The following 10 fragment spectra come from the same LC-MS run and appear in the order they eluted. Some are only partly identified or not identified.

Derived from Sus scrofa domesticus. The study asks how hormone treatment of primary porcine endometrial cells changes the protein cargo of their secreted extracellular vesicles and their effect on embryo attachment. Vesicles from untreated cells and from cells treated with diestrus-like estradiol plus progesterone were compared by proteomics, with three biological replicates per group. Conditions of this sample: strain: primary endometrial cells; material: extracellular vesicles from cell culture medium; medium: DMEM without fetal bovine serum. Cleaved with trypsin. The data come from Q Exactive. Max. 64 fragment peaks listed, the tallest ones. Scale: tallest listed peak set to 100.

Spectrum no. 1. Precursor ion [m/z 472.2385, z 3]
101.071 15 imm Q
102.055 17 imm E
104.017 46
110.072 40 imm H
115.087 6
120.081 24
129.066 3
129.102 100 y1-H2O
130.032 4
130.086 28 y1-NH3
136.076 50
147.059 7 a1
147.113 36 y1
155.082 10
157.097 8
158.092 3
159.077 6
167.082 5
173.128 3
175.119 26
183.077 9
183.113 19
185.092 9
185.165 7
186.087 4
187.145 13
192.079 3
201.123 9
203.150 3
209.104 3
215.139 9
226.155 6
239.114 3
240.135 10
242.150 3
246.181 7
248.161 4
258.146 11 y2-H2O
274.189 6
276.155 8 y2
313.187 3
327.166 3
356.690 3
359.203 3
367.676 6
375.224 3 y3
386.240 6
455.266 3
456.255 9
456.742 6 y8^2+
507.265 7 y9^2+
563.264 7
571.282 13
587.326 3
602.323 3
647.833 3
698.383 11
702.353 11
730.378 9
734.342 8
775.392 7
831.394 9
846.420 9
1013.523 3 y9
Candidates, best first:
1. C[+71.0371]QVTHEGTIVEK (0.70)
2. something else (0.30)

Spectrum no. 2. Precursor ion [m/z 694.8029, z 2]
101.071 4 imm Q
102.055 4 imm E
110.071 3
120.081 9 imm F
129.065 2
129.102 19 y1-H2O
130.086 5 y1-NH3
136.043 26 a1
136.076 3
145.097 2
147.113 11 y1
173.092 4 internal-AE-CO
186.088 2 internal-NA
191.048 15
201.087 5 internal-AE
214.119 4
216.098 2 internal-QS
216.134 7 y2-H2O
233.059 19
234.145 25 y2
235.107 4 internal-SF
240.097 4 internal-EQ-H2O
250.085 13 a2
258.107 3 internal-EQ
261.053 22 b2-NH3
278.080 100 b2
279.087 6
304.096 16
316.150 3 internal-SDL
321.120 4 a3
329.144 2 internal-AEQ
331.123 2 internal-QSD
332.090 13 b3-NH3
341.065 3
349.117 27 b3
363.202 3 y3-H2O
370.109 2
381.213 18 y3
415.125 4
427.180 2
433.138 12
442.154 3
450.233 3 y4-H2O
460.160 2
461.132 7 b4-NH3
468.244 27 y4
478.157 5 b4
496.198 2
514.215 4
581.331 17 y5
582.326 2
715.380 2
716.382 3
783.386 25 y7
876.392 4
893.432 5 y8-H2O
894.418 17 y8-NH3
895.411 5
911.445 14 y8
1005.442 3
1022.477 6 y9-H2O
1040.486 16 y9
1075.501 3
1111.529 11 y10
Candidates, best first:
1. M(+31.99)NAEQSDLSFSK (0.85)
2. something else (0.15)
Modifications: dioxidation on M1
Precursor error: -0.9 ppm
Bond coverage: 9 of 11

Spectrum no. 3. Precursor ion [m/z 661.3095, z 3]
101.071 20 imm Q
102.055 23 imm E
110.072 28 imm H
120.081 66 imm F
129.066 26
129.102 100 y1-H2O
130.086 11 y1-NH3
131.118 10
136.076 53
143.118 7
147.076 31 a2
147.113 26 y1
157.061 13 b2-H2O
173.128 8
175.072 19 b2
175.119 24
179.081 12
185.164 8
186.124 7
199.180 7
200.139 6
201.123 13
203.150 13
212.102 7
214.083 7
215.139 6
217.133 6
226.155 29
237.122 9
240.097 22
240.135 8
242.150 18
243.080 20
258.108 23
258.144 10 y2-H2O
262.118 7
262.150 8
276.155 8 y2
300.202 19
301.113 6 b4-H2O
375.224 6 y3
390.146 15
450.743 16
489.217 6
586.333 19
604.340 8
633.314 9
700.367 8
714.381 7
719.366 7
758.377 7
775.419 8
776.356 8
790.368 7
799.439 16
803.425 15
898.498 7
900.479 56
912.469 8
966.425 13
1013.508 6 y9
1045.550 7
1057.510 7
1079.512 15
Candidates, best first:
1. SSSGFTC[+71.0371]QVTHQGNTVEK as its M+1 isotope (0.90)

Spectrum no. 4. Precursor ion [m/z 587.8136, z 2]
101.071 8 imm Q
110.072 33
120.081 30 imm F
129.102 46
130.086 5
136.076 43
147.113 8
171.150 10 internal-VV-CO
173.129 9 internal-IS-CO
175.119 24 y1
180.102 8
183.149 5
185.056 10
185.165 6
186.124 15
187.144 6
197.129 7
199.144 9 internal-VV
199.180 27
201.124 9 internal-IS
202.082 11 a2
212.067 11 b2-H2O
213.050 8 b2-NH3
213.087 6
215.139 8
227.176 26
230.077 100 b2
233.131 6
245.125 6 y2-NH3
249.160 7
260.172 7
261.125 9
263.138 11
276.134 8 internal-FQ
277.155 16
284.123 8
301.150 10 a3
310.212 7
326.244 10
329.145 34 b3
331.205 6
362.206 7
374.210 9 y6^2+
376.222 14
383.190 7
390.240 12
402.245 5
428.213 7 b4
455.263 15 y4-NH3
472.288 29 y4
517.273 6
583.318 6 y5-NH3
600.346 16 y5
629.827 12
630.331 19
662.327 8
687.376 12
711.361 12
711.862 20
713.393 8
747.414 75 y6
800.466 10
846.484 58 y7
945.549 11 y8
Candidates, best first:
1. N(+0.98)NVVFQPISR (0.65)
2. NN(+0.98)VVFQPISR (0.35)
Too few site-determining ions to place the modification firmly.

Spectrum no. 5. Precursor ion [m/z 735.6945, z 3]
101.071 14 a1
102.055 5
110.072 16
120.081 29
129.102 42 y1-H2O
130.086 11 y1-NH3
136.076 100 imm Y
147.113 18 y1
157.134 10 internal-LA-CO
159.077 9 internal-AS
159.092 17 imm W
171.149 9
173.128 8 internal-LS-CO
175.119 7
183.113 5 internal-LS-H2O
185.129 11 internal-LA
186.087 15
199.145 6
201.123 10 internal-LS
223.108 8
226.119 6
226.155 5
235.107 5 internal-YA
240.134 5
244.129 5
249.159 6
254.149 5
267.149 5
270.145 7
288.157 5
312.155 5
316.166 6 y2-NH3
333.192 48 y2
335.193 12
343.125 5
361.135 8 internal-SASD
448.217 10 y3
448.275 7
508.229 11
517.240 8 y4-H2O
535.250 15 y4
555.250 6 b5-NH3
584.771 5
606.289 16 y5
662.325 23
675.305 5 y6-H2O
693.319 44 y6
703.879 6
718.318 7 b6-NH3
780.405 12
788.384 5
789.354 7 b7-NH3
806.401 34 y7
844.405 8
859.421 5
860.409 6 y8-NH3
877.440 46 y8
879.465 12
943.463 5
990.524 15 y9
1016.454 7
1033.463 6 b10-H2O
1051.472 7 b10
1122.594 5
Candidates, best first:
1. QSNNKYAASSYLALSASDWK as its M+1 isotope (0.99)
Modifications: none
Bond coverage: 10 of 19

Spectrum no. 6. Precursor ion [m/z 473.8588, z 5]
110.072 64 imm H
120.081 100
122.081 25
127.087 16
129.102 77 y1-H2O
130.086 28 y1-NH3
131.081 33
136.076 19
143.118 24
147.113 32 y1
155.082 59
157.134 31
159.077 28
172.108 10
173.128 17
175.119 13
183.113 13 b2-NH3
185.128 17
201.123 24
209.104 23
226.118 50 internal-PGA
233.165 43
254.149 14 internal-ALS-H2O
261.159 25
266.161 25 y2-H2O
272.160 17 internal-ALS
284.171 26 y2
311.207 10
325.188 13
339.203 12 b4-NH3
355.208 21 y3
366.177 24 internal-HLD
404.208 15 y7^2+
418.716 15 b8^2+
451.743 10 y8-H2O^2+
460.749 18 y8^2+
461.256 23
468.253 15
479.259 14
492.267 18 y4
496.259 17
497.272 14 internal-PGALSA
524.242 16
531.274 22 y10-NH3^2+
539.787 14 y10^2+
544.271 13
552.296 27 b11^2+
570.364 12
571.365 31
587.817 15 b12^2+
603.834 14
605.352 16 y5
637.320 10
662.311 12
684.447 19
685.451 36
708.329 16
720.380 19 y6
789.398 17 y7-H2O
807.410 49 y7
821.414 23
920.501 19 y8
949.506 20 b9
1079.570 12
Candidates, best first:
1. KAVGHLDDLPGALSALSDLHAHK (0.99)
Modifications: none
Precursor error: +1.1 ppm
Bond coverage: 13 of 22

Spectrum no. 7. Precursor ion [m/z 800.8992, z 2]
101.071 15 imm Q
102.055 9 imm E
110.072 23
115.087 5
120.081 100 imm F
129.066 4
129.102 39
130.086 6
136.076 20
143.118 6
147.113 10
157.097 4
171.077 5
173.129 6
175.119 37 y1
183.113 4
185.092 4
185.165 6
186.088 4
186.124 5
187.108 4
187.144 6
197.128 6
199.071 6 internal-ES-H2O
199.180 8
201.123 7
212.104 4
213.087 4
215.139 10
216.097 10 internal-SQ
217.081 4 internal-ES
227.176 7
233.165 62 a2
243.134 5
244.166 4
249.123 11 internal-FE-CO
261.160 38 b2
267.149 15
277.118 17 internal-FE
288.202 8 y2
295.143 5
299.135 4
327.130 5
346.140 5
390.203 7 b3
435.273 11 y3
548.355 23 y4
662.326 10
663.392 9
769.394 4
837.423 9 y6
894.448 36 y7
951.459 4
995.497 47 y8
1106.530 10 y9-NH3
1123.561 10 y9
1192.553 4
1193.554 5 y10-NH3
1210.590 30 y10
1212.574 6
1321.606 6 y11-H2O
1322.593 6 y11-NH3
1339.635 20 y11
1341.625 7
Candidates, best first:
1. IFESQTGC[+71.0371]DLFIR as its M+1 isotope (0.90)

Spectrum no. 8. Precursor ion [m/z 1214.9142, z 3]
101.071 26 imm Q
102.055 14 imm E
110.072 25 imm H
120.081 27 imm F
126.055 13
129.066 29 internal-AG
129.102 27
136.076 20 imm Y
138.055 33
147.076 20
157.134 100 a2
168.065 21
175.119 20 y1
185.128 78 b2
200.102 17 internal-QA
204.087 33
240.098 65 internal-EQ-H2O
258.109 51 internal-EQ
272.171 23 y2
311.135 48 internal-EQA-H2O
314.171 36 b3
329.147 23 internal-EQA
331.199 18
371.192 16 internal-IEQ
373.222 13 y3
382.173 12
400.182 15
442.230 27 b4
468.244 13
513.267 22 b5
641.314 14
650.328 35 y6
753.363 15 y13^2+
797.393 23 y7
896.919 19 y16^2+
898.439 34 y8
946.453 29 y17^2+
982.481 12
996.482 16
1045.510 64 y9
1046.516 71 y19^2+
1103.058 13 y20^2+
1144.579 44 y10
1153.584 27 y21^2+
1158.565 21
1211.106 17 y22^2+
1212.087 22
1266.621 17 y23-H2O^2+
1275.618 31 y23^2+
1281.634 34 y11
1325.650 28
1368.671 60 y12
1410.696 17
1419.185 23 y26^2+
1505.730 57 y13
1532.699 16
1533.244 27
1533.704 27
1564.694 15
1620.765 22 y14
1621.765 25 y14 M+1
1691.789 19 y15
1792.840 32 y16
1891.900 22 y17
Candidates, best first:
1. AIEQAGSM(+15.99)TSVEDTLTVVTADHSHVFTFGGYTPR as its M+2 isotope (0.99)
Modifications: oxidation on M8
Bond coverage: 25 of 33

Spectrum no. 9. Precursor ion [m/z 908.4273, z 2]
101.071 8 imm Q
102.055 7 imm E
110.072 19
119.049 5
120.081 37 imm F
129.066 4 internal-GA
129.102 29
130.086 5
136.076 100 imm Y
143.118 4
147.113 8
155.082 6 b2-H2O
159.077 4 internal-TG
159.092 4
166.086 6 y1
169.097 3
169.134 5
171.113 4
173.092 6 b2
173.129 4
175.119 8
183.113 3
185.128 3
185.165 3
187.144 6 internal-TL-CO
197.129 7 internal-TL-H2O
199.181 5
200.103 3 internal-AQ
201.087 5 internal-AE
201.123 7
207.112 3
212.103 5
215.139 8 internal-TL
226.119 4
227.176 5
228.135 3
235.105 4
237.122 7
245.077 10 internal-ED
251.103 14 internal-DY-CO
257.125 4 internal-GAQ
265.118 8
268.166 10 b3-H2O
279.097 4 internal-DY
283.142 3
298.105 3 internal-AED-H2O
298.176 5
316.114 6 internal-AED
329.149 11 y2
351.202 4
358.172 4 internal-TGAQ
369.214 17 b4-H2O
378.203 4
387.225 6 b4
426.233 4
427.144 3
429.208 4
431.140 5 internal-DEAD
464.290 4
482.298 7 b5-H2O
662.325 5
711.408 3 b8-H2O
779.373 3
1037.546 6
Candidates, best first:
1. ATLTITGAQAEDEADYF (0.70)
2. something else (0.30)

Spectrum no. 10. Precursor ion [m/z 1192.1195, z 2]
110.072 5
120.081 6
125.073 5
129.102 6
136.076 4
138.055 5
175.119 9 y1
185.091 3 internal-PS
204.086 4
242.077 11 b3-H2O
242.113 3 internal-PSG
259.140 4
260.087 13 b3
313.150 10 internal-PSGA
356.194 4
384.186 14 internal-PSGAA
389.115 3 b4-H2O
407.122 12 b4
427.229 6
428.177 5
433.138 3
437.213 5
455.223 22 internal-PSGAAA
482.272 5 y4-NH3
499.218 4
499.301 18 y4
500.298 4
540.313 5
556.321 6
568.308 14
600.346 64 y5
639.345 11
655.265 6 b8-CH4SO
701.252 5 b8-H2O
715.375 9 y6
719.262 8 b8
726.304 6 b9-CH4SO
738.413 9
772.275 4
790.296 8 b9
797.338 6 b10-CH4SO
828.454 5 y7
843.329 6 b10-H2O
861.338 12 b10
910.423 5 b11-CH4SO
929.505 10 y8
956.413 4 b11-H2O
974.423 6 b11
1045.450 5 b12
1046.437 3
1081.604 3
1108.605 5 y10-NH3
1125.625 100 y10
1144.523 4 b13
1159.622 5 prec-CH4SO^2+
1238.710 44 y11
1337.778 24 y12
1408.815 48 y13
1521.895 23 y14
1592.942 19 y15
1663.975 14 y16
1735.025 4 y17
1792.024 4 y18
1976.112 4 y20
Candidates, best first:
1. DSGM(+15.99)PSGAAAIAVLPVTLDTPLNR as its M+1 isotope (0.99)
Modifications: oxidation on M4
Bond coverage: 17 of 23